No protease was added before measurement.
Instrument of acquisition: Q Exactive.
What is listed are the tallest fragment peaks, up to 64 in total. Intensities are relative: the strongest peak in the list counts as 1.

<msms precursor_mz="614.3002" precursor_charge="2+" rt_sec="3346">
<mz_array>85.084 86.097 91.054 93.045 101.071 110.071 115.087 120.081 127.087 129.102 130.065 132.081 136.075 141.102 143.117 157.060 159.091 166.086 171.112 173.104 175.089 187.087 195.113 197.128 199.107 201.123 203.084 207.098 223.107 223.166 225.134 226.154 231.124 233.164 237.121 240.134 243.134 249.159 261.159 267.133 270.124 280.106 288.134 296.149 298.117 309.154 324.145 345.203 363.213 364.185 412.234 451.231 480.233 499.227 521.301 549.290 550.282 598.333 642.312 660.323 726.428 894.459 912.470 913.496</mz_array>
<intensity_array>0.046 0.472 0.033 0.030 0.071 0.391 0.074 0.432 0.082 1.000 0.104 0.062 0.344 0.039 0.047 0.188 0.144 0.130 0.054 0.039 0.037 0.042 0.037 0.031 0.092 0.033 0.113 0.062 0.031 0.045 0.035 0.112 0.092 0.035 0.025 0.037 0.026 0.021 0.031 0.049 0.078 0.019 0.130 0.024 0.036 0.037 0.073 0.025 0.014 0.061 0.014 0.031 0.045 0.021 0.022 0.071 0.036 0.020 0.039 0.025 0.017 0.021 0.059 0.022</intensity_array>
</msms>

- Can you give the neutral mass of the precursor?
  The value is 1226.586 Da, the product of (m/z − 1.00728) and 2.

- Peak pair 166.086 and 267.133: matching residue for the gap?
  A residue mass of 101.048, that of threonine (T), matches the observed gap of 101.047.

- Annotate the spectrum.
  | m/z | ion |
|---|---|
| 120.081 | Imm-F |
| 110.071 | Imm-H |
| 159.091 | Imm-W |
| 166.086 | y1 |
| 288.134 | a2 |
| 549.290 | int WPKH |
| 364.185 | y3 |
| 912.470 | y7 |
| 267.133 | y2 |
| 298.117 | b2-H2O |
| 660.323 | b5-H2O |
| 894.459 | y7-H2O |
| 363.213 | int PKH |
| 412.234 | int WPK |

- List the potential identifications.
  EWPKHWPTF
How sure: 0.95

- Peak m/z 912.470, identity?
  The peak at m/z 912.470 belongs to y7, i.e. the last 7 residues (PKHWPTF), charge 1+.

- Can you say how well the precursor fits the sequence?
  Calc. m/z 614.3009, error -1.2 ppm.

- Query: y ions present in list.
  y1, y2, y3 and y7.

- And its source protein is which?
  Exportin-1 (XPO1, O14980), residues 141 to 149.